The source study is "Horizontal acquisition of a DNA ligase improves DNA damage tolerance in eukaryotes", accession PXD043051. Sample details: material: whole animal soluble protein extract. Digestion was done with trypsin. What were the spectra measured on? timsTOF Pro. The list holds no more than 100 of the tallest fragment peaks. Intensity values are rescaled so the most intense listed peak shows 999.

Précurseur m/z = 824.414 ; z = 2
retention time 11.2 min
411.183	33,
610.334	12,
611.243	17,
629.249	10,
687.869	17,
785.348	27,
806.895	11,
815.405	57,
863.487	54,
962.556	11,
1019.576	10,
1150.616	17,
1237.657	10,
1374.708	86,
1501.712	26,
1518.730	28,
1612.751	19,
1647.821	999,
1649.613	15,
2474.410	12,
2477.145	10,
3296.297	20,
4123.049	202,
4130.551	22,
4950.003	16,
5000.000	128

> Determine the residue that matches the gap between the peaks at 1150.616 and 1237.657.
The step is 87.041; serine (S) has residue mass 87.032 and matches it.

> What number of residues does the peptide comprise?
14 residues in total.

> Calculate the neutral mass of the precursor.
1646.813 Da, obtained as 2 × (m/z − 1.00728).

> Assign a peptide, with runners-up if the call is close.
- C[Carbamidomethyl]LHSMGVPRPHTQK - almost certain

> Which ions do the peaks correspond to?
610.334 = y5, 863.487 = y7, 962.556 = y8, 1019.576 = y9, 1150.616 = y10, 1237.657 = y11, 1374.708 = y12, 687.869 = y12^2, 411.183 = b3, 629.249 = b5, 785.348 = b7, 1501.712 = b13, 611.243 = b5-H2O, 815.405 = prec-H2O^2, 1647.821 = prec

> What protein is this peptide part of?
phosphoenolpyruvate carboxykinase (GTP) (EDS130_LOCUS1689, A0A813NTJ3, Adineta ricciae), residues 203 to 216; it is shared, with other genes numbering 1.

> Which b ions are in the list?
b3, b5, b7 and b13.

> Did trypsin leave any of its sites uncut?
There are none.